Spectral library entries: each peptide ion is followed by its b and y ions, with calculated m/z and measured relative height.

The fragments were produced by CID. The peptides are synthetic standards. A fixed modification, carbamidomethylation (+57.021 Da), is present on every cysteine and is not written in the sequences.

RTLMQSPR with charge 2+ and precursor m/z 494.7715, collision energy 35
175.119 (0.325) = y1
244.135 (0.038) = y4++
258.156 (0.063) = b2
272.172 (0.554) = y2
309.655 (0.014) = y5++
315.673 (0.038) = b5++
359.189 (0.131) = b6++
359.204 (0.131) = y3
366.197 (0.054) = y6++
371.240 (0.106) = b3
407.716 (0.042) = b7++
416.721 (0.127) = y7++
487.262 (1.000) = y4
502.281 (0.109) = b4
618.303 (0.141) = y5
630.339 (0.272) = b5
717.371 (0.477) = b6
731.387 (0.237) = y6
814.424 (0.258) = b7
832.435 (0.617) = y7

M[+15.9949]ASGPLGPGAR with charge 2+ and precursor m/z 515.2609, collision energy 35
175.119 (0.044) = y1
219.080 (0.626) = b2
229.130 (0.001) = y5++
246.156 (0.018) = y2
303.178 (0.018) = y3
306.112 (0.159) = b3
334.198 (0.044) = y7++
363.133 (0.174) = b4
400.230 (0.436) = y4
406.225 (0.094) = y9++
441.743 (0.011) = y10++
457.252 (0.874) = y5
460.186 (0.023) = b5
570.336 (0.037) = y6
573.270 (0.287) = b6
630.292 (0.132) = b7
667.389 (0.552) = y7
724.410 (0.948) = y8
727.344 (0.006) = b8
784.366 (0.015) = b9
811.442 (1.000) = y9
855.403 (0.057) = b10
882.479 (0.064) = y10

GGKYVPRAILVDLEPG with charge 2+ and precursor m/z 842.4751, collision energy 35
243.145 (0.001) = b3
302.135 (0.002) = y3
406.208 (0.007) = b4
415.219 (0.004) = y4
415.238 (0.004) = b8++
505.277 (0.031) = b5
528.322 (0.007) = b10++
530.246 (0.007) = y5
577.856 (0.033) = b11++
590.340 (0.001) = y11++
602.330 (0.004) = b6
629.314 (0.003) = y6
635.369 (0.061) = b12++
691.911 (0.071) = b13++
721.406 (0.003) = y13++
742.398 (0.055) = y7
756.433 (1.000) = b14++
758.431 (0.009) = b7
785.454 (0.008) = y14++
804.959 (0.033) = b15++
813.964 (0.005) = y15++
829.468 (0.004) = b8
855.482 (0.001) = y8
926.519 (0.001) = y9
942.552 (0.036) = b9
1055.636 (0.034) = b10
1082.620 (0.001) = y10
1154.704 (0.102) = b11
1179.673 (0.050) = y11
1269.731 (0.053) = b12
1278.742 (0.009) = y12
1382.815 (0.035) = b13
1441.805 (0.008) = y13
1511.858 (0.142) = b14

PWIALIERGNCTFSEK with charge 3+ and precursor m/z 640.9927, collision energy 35
182.097 (0.002) = y3++
276.155 (0.035) = y2
284.139 (0.149) = b2
306.155 (0.001) = y5++
363.187 (0.012) = y3
386.171 (0.009) = y6++
397.223 (0.058) = b3
443.192 (0.019) = y7++
468.261 (0.036) = b4
490.290 (0.010) = b8++
510.256 (0.070) = y4
518.801 (0.015) = b9++
549.753 (0.036) = y9++
581.345 (0.073) = b5
611.304 (0.041) = y5
614.275 (0.071) = y10++
670.817 (0.086) = y11++
694.429 (0.013) = b6
706.361 (0.018) = b12++
727.359 (0.202) = y12++
762.877 (0.478) = y13++
779.895 (0.014) = b13++
819.419 (1.000) = y14++
823.411 (0.022) = b14++
823.471 (0.022) = b7
885.377 (0.008) = y7
912.459 (0.255) = y15++
942.399 (0.014) = y8
979.572 (0.004) = b8
1036.594 (0.008) = b9
1150.637 (0.004) = b10
1453.710 (0.001) = y12
1558.783 (0.001) = b13
1637.832 (0.001) = y14

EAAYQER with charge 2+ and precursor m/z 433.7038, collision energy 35
175.119 (0.263) = y1
201.087 (0.087) = b2
272.124 (0.069) = b3
298.145 (0.044) = y4++
304.162 (1.000) = y2
333.664 (0.045) = y5++
369.182 (0.110) = y6++
435.187 (0.002) = b4
563.246 (0.231) = b5
595.283 (0.036) = y4
666.321 (0.061) = y5
692.289 (0.211) = b6
737.358 (0.335) = y6

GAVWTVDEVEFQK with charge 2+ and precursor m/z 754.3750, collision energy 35
228.134 (0.022) = b3
275.171 (0.050) = y2
390.200 (0.004) = y6++
414.214 (0.202) = b4
422.240 (0.473) = y3
497.248 (0.152) = y8++
515.261 (0.204) = b5
551.282 (0.816) = y4
614.330 (0.356) = b6
640.812 (0.804) = y10++
650.351 (0.251) = y5
690.346 (0.245) = y11++
725.864 (0.031) = y12++
729.357 (0.090) = b7
779.393 (0.191) = y6
858.399 (0.119) = b8
894.420 (1.000) = y7
957.468 (0.575) = b9
993.489 (0.605) = y8
1086.510 (0.442) = b10
1094.536 (0.777) = y9
1233.579 (0.143) = b11
1280.616 (0.291) = y10
1361.637 (0.275) = b12
1379.684 (0.009) = y11